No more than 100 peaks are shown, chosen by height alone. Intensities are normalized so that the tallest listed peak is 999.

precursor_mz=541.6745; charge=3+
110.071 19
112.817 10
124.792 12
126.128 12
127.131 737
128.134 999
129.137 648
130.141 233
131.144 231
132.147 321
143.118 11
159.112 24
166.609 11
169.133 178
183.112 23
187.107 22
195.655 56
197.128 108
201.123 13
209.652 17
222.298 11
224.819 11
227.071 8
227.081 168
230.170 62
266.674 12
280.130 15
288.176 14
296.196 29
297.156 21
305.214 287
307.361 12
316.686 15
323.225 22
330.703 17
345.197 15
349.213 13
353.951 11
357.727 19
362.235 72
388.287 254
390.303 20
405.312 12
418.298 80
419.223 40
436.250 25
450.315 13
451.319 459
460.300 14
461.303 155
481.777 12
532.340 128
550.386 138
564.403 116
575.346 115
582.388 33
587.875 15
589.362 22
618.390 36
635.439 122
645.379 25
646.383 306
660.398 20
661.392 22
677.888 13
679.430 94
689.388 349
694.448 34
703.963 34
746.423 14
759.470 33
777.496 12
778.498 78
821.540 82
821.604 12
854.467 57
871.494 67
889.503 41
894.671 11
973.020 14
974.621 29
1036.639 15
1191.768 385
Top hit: [TMTpro]-GVNNISVALK[TMTpro]
Assignment confidence: 0.99
Modified residues: a TMTpro tag on the N-terminus and a TMTpro tag on K10; Formula: C60[13C]14H129N15[15N]4O20; Monoisotopic mass: 1622.0012 Da; Precursor error: +0.3 ppm; Bond coverage: 9 of 9; Order not shown by the fragments: none
Interpreted peaks:
m/z 128.134: reporter
m/z 127.131: reporter
m/z 129.137: reporter
m/z 451.319: y1
m/z 689.388: b4
m/z 132.147: reporter
m/z 305.214: cleaved tag
m/z 130.141: reporter
m/z 131.144: reporter
m/z 461.303: b2
m/z 635.439: y3
m/z 564.403: y2
m/z 575.346: b3
m/z 821.540: y5
m/z 362.235: b1
m/z 871.494: b6-18
m/z 889.503: b6
m/z 661.392: a4
m/z 126.128: reporter

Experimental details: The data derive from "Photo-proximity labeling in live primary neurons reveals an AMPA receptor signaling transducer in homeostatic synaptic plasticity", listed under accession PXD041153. Sample: Rattus norvegicus. Sample conditions: material: primary neurons. The digest was prepared with trypsin. Analysis was carried out on Orbitrap Exploris 480. Where isotope peaks gave a fragment's charge, it was converted to its singly charged m/z.